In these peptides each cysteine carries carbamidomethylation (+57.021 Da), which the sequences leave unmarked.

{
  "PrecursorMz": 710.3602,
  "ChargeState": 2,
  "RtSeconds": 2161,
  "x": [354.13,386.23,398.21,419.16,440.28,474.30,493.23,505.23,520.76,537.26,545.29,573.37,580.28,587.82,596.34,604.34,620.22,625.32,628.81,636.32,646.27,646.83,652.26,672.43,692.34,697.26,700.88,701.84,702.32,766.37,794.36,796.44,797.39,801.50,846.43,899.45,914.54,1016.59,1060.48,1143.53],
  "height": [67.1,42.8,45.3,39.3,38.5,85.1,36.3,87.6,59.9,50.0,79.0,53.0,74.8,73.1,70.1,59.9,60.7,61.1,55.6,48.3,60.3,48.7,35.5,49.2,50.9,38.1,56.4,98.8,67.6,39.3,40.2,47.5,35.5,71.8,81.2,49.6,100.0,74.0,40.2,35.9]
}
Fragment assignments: 474.30: y4 | 573.37: y5 | 914.54: y8 | 620.22: b5 | 636.32: y11-17^2 | 701.84: p-17^2
Best candidate: MDQMNQVVIVSR
Reliability: high
Modifications: none; Chemical formula: C58H102N18O19S2; Monoisotopic mass: 1418.7010 Da; Precursor error: +3.4 ppm; Precursor neutral mass: 1418.706 Da; Stretches of unproven order: M1-M4, Q6-V7, I9-R12

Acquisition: In terms of species, the sample is from Arabidopsis thaliana. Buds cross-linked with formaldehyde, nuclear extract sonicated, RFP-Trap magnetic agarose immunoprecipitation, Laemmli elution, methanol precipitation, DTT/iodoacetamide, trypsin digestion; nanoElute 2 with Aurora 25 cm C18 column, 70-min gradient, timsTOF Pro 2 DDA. Sample conditions: material: flower buds; genotype: pPCNA1-PCNA1-TagRFP expressing; treatment: pull-down with RFP-Trap; extract: formaldehyde cross-linked RFP-Trap immunoprecipitate. Digestion of the proteins employed trypsin. The mass spectrometer was timsTOF Pro 2.